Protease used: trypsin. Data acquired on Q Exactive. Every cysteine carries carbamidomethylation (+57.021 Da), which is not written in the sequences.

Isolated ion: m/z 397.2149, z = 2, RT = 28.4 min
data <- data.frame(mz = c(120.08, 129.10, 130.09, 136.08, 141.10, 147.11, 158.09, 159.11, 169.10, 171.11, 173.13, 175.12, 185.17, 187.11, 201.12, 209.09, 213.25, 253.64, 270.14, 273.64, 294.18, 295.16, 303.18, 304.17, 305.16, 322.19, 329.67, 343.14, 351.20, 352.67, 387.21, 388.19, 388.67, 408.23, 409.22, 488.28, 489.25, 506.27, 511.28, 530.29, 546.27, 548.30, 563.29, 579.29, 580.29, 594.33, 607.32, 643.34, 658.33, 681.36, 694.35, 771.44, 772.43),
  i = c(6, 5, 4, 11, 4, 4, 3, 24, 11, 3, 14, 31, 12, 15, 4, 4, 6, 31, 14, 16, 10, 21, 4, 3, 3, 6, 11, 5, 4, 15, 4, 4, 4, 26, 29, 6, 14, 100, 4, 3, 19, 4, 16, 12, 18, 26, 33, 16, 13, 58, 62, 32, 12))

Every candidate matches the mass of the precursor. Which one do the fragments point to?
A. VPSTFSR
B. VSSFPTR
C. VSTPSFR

(C)
Matched b and y ions per candidate: 3 for A, 4 for B and 8 for C.

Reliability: firm
Explained peaks: [(120.08, "imm F"), (158.09, "y1-NH3"), (159.11, "a2"), (169.10, "b2-H2O"), (175.12, "y1"), (187.11, "b2"), (253.64, "y4^2+"), (270.14, "b3-H2O"), (295.16, "y5-H2O^2+"), (322.19, "y2"), (409.22, "y3"), (489.25, "y4-NH3"), (506.27, "y4"), (607.32, "y5"), (694.35, "y6")]
Another precursor seems to contribute: ISSVGGFK (2+, m/z 397.72): y1 147.11, b2 201.12, y2 294.18, y3 351.20, y4 408.23, y6 594.33, y7 681.36